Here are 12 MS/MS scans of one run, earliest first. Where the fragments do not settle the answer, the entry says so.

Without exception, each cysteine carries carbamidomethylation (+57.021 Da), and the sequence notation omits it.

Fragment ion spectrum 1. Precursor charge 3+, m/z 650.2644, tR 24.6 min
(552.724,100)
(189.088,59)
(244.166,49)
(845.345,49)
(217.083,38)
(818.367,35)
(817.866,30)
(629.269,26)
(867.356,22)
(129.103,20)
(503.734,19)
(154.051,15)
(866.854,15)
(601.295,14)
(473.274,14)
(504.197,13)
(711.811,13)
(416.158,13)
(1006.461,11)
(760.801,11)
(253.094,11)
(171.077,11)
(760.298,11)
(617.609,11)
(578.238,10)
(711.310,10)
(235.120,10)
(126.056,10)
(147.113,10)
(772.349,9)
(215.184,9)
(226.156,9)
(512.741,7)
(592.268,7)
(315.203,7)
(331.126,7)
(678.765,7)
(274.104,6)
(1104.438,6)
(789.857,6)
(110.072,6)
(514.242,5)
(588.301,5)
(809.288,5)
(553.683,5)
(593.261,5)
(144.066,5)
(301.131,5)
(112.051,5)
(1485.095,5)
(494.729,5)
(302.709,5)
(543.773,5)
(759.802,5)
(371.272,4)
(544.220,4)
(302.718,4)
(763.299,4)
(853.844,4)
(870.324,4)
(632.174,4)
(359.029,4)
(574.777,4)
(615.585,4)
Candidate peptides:
1. SEGGVYHDPHS[Phospho]DDGTAPK - 99%
Taxon: Homo sapiens
Annotation:
ion	m/z
imm. H	110.072
y1-H2O	129.103
y1	147.113
a2	189.088
b2	217.083
y2-H2O	226.156
int. PH	235.120
y2	244.166
int. HD	253.094
b3	274.104
int. YH	301.131
y3	315.203
b4	331.126
int. YHD	416.158
y5	473.274
y10-H3PO4²⁺	503.734
y9²⁺	504.197
y10²⁺	552.724
y16³⁺	578.238
y6	588.301
b6	593.261
precursor-H3PO4³⁺	617.609
int. PHS[Phospho]DD	632.174
y12²⁺	678.765
y13-H3PO4²⁺	711.310
y13-H3PO4²⁺ M+1	711.811
y13²⁺	760.298
y13²⁺ M+1	760.801
y8-H3PO4	772.349
y16-H3PO4²⁺	817.866
y16-H3PO4²⁺ M+1	818.367
b8	845.345
y16²⁺	866.854
y16²⁺ M+1	867.356
y8	870.324
y10-H3PO4	1006.461
y10	1104.438

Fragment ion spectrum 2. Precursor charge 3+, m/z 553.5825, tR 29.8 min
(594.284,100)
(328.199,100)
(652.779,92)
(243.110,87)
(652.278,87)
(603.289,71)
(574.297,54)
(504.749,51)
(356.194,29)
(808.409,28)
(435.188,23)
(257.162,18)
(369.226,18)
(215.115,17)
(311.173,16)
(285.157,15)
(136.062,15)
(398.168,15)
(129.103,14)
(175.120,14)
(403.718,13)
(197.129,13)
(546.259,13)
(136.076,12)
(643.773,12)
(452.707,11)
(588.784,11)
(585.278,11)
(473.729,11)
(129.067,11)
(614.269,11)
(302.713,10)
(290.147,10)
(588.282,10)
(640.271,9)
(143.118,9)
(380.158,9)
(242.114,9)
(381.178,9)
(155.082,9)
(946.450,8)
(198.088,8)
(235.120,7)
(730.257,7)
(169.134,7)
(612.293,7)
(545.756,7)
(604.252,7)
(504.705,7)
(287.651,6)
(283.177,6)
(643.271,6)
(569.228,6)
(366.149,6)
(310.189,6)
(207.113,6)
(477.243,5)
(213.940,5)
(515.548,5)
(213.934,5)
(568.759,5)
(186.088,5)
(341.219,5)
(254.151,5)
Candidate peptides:
1. AGGGIPGSSS[Phospho]PHPGTGSR - 60%
2. AGGGIPGS[Phospho]SSPHPGTGSR - 15%
3. AGGGIPGSS[Phospho]SPHPGTGSR - 15%
The site of the modification is ambiguous.
Taxon: Homo sapiens
Annotation (top candidate):
ion	m/z
b2	129.067
y1	175.120
b3	186.088
a4	215.115
int. PGS	242.114
b4	243.110
int. GGGI	285.157
y6²⁺	287.651
a5	328.199
b5	356.194
y5	477.243
y6	574.297
y13-H3PO4²⁺	603.289
y13-H2O²⁺	643.271
y13²⁺	652.278
y13²⁺ M+1	652.779
y8	808.409

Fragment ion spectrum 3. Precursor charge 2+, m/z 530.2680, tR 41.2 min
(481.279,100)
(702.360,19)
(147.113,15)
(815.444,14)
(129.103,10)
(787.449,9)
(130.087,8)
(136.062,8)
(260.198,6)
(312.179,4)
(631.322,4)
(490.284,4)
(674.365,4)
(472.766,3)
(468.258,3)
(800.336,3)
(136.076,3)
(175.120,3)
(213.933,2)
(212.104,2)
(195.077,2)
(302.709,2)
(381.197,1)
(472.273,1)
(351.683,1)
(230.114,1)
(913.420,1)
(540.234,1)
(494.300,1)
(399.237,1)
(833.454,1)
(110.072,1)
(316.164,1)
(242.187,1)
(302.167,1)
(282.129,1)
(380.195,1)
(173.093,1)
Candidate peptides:
1. REIS[Phospho]YAIK - 99%
Annotation:
ion	m/z
y1-H2O	129.103
y1-NH3	130.087
imm. Y	136.076
y1	147.113
y2-H2O	242.187
y2	260.198
b5-H3PO4²⁺	316.164
b6-H3PO4²⁺	351.683
b3	399.237
b4-H3PO4	468.258
precursor-H3PO4²⁺	481.279
y4	494.300
b5-H3PO4	631.322
b6-H3PO4	702.360
b6	800.336
b7-H3PO4	815.444
b7	913.420

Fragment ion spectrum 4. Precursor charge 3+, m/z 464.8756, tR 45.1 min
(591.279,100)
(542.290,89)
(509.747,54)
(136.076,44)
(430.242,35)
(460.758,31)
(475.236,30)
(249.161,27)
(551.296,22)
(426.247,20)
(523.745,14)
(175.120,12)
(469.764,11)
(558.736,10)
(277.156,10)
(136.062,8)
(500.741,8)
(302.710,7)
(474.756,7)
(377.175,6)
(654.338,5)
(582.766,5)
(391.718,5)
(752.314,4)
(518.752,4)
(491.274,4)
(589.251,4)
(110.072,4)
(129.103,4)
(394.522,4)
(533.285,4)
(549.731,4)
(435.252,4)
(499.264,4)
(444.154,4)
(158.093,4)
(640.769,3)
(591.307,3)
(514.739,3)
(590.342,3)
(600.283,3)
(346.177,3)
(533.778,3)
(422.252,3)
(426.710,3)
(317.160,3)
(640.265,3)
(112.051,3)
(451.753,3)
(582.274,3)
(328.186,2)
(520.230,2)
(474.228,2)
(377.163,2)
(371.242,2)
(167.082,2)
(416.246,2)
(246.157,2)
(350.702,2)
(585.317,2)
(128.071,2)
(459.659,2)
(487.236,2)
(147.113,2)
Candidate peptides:
1. IYS[Phospho]PVRS[Phospho]PSAR - 99%
Taxon: Homo sapiens
Annotation:
ion	m/z
imm. Y	136.076
y1-NH3	158.093
y1	175.120
y2	246.157
a2	249.161
b2	277.156
y8³⁺	317.160
y6-H3PO4²⁺	328.186
b3-H3PO4	346.177
y6²⁺	377.175
y8-H3PO4²⁺	426.247
y7²⁺	426.710
y4	430.242
b3	444.154
y8²⁺	475.236
y5-H3PO4	499.264
y9-H3PO4²⁺	509.747
int. S[Phospho]PVR	520.230
y9-H2O²⁺	549.731
y9²⁺	558.736
y10-H3PO4²⁺	591.279

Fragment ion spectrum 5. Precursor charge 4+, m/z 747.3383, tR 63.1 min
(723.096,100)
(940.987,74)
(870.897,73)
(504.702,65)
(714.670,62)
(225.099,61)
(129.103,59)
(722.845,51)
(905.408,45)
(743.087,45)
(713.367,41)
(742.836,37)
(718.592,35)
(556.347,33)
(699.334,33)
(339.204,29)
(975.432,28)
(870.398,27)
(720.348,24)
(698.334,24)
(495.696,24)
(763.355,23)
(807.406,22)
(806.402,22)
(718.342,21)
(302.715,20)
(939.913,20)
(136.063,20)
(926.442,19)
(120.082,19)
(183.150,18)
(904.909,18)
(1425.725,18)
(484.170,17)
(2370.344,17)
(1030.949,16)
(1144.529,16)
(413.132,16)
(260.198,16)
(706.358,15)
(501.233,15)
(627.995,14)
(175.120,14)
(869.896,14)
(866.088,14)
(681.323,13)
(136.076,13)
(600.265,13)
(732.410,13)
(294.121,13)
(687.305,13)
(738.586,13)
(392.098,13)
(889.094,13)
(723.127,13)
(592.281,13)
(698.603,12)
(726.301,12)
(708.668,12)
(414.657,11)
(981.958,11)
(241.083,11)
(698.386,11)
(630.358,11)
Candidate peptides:
1. SHS[Phospho]PTHTPT[Phospho]PETKPPTEDELQQQIK - 65%
2. SHS[Phospho]PTHT[Phospho]PTPETKPPTEDELQQQIK - 20%
3. something else - 15%
The site of the modification is ambiguous.
Taxon: Homo sapiens
Annotation (top candidate):
ion	m/z
y1-H2O	129.103
b2	225.099
y2	260.198
b3-H3PO4	294.121
b3	392.098
b7²⁺	414.657
b9-H3PO4²⁺	504.702
y12²⁺	713.367
y18³⁺	720.348
precursor-H3PO4⁴⁺	722.845
precursor-H3PO4⁴⁺ M+1	723.096
precursor-H2O⁴⁺	742.836
precursor-NH3⁴⁺	743.087
y16²⁺	940.987
y12	1425.725

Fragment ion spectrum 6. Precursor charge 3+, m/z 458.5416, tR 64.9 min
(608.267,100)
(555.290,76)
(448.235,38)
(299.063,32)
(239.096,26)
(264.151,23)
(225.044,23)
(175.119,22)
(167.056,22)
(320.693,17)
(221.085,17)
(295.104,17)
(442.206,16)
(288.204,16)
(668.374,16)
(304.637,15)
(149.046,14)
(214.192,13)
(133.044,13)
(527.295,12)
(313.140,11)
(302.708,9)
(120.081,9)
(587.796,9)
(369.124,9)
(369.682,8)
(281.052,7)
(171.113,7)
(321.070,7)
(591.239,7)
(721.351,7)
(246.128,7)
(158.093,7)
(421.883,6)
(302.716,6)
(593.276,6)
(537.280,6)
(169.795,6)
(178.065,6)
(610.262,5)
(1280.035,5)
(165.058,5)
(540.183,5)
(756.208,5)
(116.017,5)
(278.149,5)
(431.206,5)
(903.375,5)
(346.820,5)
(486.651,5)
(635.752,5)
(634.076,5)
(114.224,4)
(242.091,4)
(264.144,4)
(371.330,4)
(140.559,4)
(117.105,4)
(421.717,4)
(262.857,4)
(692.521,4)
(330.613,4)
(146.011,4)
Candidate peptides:
1. TDRS[Phospho]ILCCLR - 90%
2. T[Phospho]DRSILCCLR - 10%
The site of the modification is ambiguous.
Taxon: Homo sapiens
Annotation (top candidate):
ion	m/z
imm. C(cam)	133.044
y1-NH3	158.093
y1	175.119
b5-H3PO4²⁺	278.149
y2	288.204
y4²⁺	304.637
int. CC	321.070
y3-NH3	431.206
b4-H3PO4	442.206
y3	448.235
b4	540.183
b5-H3PO4	555.290
y9-H3PO4²⁺	587.796
y4-NH3	591.239
y4	608.267
b6-H3PO4	668.374
y5	721.351

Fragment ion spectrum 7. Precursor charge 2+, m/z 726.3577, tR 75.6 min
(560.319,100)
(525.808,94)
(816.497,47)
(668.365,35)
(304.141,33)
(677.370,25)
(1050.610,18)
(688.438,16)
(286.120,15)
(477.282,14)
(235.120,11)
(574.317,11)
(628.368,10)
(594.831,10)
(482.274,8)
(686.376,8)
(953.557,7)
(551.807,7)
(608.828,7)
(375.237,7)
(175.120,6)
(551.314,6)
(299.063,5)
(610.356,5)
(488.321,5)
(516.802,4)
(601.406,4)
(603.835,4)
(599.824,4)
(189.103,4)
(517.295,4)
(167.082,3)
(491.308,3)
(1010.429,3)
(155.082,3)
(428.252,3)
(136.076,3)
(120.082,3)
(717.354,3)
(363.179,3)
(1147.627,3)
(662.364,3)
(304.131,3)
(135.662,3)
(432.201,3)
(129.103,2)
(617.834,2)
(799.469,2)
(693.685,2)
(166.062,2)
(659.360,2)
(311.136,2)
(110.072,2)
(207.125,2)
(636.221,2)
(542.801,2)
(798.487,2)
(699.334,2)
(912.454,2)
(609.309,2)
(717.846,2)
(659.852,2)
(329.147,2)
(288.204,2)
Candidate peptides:
1. FSS[Phospho]PHQSLLSIR - 99%
Taxon: Homo sapiens
Annotation:
ion	m/z
imm. H	110.072
imm. F	120.082
y1	175.120
int. PH-CO	207.125
int. PH	235.120
y2	288.204
b3-H3PO4	304.131
int. PHQ	363.179
y3	375.237
y8²⁺	477.282
y4	488.321
y9-H2O²⁺	516.802
y9-NH3²⁺	517.295
y9²⁺	525.808
y10-H3PO4²⁺	560.319
y5	601.406
y11-H3PO4²⁺	603.835
y10²⁺	609.309
b5	636.221
precursor-H3PO4²⁺	677.370
y6	688.438
precursor-H2O²⁺	717.354
precursor-NH3²⁺	717.846
y7-H2O	798.487
y7-NH3	799.469
y7	816.497
y8	953.557
y9	1050.610

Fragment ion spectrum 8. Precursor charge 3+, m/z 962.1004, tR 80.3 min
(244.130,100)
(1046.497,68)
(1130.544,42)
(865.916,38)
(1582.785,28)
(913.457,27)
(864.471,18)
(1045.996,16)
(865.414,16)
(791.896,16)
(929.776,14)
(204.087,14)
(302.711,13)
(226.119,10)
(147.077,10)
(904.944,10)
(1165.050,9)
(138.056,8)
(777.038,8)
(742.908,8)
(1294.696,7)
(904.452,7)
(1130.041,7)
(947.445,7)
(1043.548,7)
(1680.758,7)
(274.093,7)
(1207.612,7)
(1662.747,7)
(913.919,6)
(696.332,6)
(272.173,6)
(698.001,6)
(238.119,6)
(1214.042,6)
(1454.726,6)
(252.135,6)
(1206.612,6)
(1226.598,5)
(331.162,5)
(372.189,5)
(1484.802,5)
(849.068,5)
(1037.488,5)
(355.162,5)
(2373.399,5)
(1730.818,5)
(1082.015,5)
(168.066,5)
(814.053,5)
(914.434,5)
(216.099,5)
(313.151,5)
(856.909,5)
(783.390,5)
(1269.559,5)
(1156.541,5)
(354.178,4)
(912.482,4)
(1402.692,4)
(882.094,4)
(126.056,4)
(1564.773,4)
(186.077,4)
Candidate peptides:
1. GSVSQS[Phospho]PAPTYPSDSHYTSLEQNVPR - 85%
2. something else - 15%
Taxon: Homo sapiens
Annotation:
ion	m/z
b3-H2O	226.119
b3	244.130
y2	272.173
b4-H2O	313.151
b4	331.162
b8-H3PO4	696.332
y15²⁺	865.414
y18-NH3²⁺	1037.488
y9	1043.548
y18²⁺	1045.996
y20²⁺	1130.041
y10	1206.612
y10 M+1	1207.612

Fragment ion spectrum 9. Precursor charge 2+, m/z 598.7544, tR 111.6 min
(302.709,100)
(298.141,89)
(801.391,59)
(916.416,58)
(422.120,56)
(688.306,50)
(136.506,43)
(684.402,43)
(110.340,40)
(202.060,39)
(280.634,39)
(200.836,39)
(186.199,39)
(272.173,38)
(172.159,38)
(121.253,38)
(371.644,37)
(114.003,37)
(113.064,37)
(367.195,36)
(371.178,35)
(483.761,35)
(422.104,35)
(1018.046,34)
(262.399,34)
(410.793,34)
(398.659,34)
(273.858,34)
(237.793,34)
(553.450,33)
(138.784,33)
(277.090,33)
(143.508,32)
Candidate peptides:
1. S[Phospho]LDLDDWPR - 99%
Taxon: Homo sapiens
Annotation:
ion	m/z
y2	272.173
b3-H3PO4	298.141
y5	688.306
y6	801.391
y7	916.416

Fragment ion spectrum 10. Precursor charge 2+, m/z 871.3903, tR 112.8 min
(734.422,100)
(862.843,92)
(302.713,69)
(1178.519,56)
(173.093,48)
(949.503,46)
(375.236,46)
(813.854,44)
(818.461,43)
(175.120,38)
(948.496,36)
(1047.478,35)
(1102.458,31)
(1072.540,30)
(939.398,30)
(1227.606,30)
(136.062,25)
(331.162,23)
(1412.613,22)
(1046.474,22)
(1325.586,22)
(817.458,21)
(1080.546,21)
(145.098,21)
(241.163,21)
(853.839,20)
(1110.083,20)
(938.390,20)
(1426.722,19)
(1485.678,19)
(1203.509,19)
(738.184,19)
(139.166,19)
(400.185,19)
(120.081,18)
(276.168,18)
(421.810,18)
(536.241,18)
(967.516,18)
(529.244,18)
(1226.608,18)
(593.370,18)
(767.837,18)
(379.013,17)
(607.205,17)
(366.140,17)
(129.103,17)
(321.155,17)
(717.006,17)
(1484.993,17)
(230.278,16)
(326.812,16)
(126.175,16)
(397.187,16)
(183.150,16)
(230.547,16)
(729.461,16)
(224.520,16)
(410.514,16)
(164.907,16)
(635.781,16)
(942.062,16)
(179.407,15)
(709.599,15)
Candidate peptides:
1. TAGTSFMMT[Phospho]PYVVTR - 99%
Annotation:
ion	m/z
imm. F	120.081
a2	145.098
b2	173.093
y1	175.120
y2	276.168
b4	331.162
y3	375.236
b5-H2O	400.185
y6	734.422
y7-H3PO4	817.458
y8-H3PO4	948.496
y8	1046.474
y10-H3PO4	1226.608

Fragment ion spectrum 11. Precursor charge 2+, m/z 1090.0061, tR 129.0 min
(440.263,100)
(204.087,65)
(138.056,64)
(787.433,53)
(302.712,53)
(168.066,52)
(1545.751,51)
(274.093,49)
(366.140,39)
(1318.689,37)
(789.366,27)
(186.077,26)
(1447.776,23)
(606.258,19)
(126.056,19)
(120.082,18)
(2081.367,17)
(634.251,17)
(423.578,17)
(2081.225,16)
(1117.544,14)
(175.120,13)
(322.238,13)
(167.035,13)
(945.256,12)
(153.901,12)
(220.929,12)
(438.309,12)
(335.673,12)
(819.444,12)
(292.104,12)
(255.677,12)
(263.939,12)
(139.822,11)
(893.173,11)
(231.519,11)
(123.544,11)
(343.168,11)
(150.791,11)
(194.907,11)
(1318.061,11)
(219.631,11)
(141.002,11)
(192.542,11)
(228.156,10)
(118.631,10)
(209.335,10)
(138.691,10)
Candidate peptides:
1. SDCTGLPLSMLTNPAT[Phospho]PPAR - 90%
Taxon: Homo sapiens
Annotation:
ion	m/z
y1	175.120
y4	440.263
a6	606.258
b6	634.251
y7	789.366
y10	1117.544
y14-H3PO4	1447.776
y14	1545.751

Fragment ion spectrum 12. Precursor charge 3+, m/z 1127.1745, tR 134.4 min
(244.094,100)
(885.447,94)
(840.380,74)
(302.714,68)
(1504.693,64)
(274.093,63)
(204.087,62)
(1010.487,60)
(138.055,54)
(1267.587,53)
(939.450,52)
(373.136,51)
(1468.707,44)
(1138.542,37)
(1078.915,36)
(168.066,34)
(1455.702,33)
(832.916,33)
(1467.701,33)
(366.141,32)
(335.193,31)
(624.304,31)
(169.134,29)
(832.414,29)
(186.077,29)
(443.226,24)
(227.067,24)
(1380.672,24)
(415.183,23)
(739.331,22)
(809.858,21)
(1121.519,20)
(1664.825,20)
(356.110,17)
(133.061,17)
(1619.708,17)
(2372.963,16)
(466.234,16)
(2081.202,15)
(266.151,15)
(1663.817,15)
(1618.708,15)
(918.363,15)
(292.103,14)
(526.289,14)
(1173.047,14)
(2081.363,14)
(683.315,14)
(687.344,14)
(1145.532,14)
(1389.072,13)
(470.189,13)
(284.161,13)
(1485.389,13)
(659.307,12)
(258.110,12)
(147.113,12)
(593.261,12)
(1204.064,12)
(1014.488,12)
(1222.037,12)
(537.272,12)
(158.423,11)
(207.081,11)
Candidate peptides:
1. DQEPTTDMLKQDS[Phospho]FPVSLEQAVTDSAMTSK - 65%
2. DQEPTT[Phospho]DMLKQDSFPVSLEQAVTDSAMTSK - 20%
3. DQEPT[Phospho]TDMLKQDSFPVSLEQAVTDSAMTSK - 15%
The site of the modification is ambiguous.
Taxon: Homo sapiens
Annotation (top candidate):
ion	m/z
y1	147.113
b2-NH3	227.067
b2	244.094
int. QE	258.110
int. PVS-H2O	266.151
int. PVS	284.161
y3	335.193
b3-NH3	356.110
b3	373.136
int. PTTD	415.183
y4	466.234
b4	470.189
int. PVSLE	526.289
y5	537.272
y6	624.304
int. PTTDML	659.307
y7	739.331
b14-H3PO4²⁺	809.858
y16²⁺	832.414
y16²⁺ M+1	832.916
y8	840.380
y9	939.450
y10	1010.487
y11-NH3	1121.519
y11	1138.542
y12	1267.587
y13	1380.672
y14	1467.701
y14 M+1	1468.707
b14-H3PO4	1618.708
b14-H3PO4 M+1	1619.708
y16	1663.817
y16 M+1	1664.825

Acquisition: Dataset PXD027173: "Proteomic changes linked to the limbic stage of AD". Source species: Homo sapiens. Cryostat sections lysed in SDS/DTT, alkylated, ethanol precipitated; lysines chemically acetylated with NAS-d3 for global/acetylome, or Fe(III)-IMAC phosphopeptide enrichment; tryptic digestion; nanoLC C18 on Q Exactive HF-X, top20 or top15 DDA. Digestion: trypsin. The experiment used HCD for fragmentation.